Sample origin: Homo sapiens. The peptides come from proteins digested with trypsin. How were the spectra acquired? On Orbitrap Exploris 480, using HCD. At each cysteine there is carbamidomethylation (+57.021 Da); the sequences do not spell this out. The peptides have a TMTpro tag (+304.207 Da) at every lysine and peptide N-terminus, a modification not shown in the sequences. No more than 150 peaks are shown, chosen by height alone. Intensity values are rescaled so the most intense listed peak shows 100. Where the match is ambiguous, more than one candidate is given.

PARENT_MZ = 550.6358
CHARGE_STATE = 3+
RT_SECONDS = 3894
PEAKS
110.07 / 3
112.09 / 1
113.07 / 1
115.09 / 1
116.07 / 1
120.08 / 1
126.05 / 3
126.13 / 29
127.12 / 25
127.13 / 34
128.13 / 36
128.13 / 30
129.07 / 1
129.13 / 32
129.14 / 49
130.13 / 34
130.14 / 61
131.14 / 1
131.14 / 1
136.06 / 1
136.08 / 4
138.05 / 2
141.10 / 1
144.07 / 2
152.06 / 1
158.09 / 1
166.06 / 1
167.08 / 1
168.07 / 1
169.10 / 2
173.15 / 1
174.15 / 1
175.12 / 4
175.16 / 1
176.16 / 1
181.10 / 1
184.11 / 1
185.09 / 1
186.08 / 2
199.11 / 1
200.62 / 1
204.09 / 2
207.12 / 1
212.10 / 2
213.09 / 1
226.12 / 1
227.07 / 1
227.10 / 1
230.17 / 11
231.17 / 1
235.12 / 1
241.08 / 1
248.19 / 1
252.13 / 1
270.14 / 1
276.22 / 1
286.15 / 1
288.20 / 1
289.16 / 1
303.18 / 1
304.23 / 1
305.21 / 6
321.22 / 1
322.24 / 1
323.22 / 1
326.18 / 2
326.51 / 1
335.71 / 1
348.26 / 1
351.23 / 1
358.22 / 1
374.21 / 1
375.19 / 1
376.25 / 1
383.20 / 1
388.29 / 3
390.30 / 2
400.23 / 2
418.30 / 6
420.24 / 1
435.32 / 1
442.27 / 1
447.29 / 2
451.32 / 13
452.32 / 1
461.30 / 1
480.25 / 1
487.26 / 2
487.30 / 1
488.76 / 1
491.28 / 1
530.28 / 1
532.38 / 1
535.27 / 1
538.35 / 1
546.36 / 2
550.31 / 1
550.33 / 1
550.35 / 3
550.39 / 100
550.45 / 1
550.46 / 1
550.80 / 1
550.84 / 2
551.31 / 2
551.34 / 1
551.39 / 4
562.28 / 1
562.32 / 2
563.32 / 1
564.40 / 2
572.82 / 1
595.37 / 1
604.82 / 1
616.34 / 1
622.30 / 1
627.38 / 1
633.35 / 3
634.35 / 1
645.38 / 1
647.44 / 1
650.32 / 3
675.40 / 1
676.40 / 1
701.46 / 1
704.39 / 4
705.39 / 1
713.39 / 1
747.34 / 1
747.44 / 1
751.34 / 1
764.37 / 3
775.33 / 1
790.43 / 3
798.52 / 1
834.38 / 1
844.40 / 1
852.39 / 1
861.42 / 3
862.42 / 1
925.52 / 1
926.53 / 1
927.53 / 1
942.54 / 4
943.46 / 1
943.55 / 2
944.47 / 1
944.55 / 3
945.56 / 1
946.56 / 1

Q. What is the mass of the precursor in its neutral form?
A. In daltons, 1648.886, from (m/z − 1.00728) × 3.

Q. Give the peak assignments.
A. 110.07 is imm(H), 126.13 is reporter ion, 127.12 is reporter ion, 127.13 is reporter ion, 128.13 is reporter ion, 128.13 is reporter ion, 129.13 is reporter ion, 129.14 is reporter ion, 130.13 is reporter ion, 130.14 is reporter ion, 131.14 is reporter ion, 131.14 is reporter ion, 305.21 is tag ion, 351.23 is y3++, 420.24 is b1, 451.32 is y1, 452.32 is y1 isotope, 535.27 is b2, 564.40 is y2, 622.30 is b3, 701.46 is y3, 751.34 is b4, 798.52 is y4, 834.38 is b5-H2O, 852.39 is b5

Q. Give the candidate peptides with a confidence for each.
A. DDSETPHLK
Conf.: very high, 99%
Apparently also in the isolation window: LQEDPNYSPQR/3 at m/z 550.95, with 175.12 is y1, 303.18 is y2, 400.23 is y3, 487.26 is y4, 546.36 is b2, 650.32 is y5, 675.40 is b3, 764.37 is y6, 790.43 is b4, 861.42 is y7